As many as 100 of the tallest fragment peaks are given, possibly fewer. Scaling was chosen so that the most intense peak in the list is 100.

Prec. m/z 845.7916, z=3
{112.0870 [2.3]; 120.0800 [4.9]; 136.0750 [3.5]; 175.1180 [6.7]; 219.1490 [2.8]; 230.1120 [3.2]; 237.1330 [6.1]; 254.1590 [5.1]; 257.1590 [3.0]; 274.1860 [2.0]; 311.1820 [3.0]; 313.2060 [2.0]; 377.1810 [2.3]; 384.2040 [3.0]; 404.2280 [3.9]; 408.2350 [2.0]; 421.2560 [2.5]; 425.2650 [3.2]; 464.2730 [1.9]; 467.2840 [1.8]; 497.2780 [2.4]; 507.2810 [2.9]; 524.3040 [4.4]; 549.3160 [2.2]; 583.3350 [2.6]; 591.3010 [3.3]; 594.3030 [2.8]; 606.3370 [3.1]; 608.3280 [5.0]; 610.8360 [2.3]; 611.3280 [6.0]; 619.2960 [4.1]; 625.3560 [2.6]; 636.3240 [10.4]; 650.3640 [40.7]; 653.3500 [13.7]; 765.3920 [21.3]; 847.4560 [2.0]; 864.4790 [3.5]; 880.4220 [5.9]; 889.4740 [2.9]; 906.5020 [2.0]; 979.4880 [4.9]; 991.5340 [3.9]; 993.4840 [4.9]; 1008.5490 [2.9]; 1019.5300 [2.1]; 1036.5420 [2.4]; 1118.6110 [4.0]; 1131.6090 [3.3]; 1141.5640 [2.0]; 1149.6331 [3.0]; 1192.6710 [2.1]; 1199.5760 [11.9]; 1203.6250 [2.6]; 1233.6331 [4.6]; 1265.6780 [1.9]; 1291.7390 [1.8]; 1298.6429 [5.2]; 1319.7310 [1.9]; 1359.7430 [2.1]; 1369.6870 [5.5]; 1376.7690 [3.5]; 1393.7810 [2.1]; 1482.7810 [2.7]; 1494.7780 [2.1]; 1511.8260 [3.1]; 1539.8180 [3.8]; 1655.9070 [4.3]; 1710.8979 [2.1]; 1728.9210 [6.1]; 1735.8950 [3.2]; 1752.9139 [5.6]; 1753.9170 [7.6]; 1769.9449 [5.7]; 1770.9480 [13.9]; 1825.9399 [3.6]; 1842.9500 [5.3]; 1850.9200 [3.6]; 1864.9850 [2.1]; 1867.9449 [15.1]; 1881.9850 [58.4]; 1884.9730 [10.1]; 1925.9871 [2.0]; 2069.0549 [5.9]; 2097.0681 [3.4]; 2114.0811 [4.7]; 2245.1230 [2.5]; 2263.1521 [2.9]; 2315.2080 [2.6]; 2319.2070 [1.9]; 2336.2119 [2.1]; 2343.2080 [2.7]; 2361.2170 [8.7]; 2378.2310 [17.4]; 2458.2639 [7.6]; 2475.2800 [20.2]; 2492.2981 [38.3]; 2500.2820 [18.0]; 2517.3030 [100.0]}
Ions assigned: 175.12 y1 +R, 274.19 y2 +V, 421.26 y3 +F, 549.32 y4 +Q, 650.36 y5 +T, 765.39 y6 +D, 880.42 y7 +D, 979.49 y8 +V, 1199.58 y10 +GY, 1298.64 y11 +V, 1369.69 y12 +A, 1482.78 y13 +I, 2069.05 y18, 254.16 b2 +RP, 311.18 b3 +G, 467.28 b4 +R, 524.30 b5 +G, 653.35 b6 +E, 906.50 b8 +PR, 1393.78 b13, 1655.91 b15 +YV, 1770.95 b16 +D, 2361.22 b21, 257.16 y2-NH3, 404.23 y3-NH3, 1864.99 y16-H2O, 237.13 b2-NH3, 507.28 b5-NH3, 636.32 b6-NH3, 889.47 b8-NH3, 1036.54 b9-NH3, 1149.63 b10-NH3, 610.84 b11-NH3²⁺, 1319.73 b12-NH3, 1376.77 b13-NH3, 1539.82 b14-NH3, 1752.91 b16-H2O, 1753.92 b16-NH3, 1867.94 b17-H2O, 2097.07 b19-H2O, 2245.12 b20-NH3, 2343.21 b21-H2O, 625.36 a6, 230.11 internal TQ, 377.18 internal TQF, 594.30 internal PGRGEP, 112.09 immonium R-NH3, 120.08 immonium F, 136.08 immonium Y
Suggested sequence: RPGRGEPRFIAVGYVDDTQFVR - 0.99
Formula: C113H175N35O32 | Monoisotopic mass: 2534.3142 Da | Precursor mass error: +15.3 ppm | Explained intensity: 41% | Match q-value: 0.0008 | Protein match: HLA class I histocompatibility antigen, A alpha chain (HLA-A, P04439) | Residues: 38-59 | Species: Homo sapiens | Order not fixed by the main ion series: R1-P2, P7-R8

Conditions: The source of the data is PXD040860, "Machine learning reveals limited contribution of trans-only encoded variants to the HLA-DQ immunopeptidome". Sampled organism(s): Homo sapiens. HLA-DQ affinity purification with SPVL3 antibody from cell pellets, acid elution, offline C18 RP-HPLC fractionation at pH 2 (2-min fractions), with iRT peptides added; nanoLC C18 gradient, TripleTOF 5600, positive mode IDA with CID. The sample: run type: fraction series; strain: IHW09061; material: HLA-homozygous B lymphoblastoid cells; medium: RPMI with 15% fetal bovine serum and sodium pyruvate; extract: HLA-DQ-bound peptides (SPVL3 antibody affinity eluate); fraction: RP-HPLC fraction 22. Digestion: none; peptides measured without protease treatment. What were the spectra measured on? TripleTOF 5600.